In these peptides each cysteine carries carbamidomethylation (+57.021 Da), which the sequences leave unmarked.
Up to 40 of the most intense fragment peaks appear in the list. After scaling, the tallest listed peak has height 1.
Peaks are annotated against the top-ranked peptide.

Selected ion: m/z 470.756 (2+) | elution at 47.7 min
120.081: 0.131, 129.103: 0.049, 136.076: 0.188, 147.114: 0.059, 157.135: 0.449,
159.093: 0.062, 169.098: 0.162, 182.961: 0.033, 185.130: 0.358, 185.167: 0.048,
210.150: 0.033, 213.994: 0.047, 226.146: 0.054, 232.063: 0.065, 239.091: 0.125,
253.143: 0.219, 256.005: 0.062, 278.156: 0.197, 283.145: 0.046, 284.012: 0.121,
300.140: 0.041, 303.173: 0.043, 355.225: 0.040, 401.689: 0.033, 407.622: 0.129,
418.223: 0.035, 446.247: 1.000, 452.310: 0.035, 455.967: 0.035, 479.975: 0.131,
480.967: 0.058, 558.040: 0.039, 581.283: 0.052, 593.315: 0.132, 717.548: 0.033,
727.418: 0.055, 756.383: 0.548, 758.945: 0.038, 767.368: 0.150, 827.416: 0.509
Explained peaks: {"120.081": "imm(F)", "129.103": "y1-H2O", "136.076": "imm(Y)", "147.114": "y1", "157.135": "a2", "169.098": "internal PA", "185.130": "b2", "278.156": "y2", "300.140": "internal PAM", "446.247": "y4", "593.315": "y5", "756.383": "y6", "827.416": "y7"}
Shortlist:
1. IAYFPAMK | confident
Molecular formula: C46H69N9O10S | Calculated monoisotopic mass: 939.4888 Da | Share of listed intensity explained: 68% | Taxon: Homo sapiens | Precursor neutral mass: 939.497 Da | Order taken from the database: P5-A6

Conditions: Taxon: Homo sapiens. The peptide ions were fragmented by HCD.